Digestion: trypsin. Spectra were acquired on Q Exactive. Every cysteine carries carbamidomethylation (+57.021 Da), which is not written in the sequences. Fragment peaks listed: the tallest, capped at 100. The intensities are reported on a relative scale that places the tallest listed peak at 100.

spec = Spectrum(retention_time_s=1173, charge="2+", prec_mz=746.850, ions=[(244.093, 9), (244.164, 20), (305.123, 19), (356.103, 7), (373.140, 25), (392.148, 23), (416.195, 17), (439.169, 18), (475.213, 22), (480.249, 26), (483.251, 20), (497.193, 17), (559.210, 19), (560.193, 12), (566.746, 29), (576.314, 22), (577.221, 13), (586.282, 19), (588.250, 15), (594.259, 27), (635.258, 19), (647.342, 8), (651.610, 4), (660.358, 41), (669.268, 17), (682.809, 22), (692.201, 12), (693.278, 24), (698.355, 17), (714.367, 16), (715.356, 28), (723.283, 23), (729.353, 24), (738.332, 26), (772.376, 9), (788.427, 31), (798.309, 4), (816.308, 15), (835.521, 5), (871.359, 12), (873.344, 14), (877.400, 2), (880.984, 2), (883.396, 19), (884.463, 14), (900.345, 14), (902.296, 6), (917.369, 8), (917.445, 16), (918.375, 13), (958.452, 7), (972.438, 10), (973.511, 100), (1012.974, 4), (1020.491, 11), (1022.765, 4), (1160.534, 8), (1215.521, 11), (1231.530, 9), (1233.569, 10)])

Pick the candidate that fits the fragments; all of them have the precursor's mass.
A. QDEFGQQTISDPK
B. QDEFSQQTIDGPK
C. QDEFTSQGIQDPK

(A)

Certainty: very high
Ion assignments: [(244.093, "b2"), (244.164, "y2"), (356.103, "b3-NH3"), (373.140, "b3"), (392.148, "internal-DEF"), (559.210, "b5-H2O"), (560.193, "b5-NH3"), (577.221, "b5"), (660.358, "y6"), (682.809, "y12 2+"), (738.332, "parent-NH3 2+"), (788.427, "y7"), (816.308, "b7-NH3"), (917.369, "b8-NH3"), (973.511, "y9"), (1231.530, "b11-H2O")]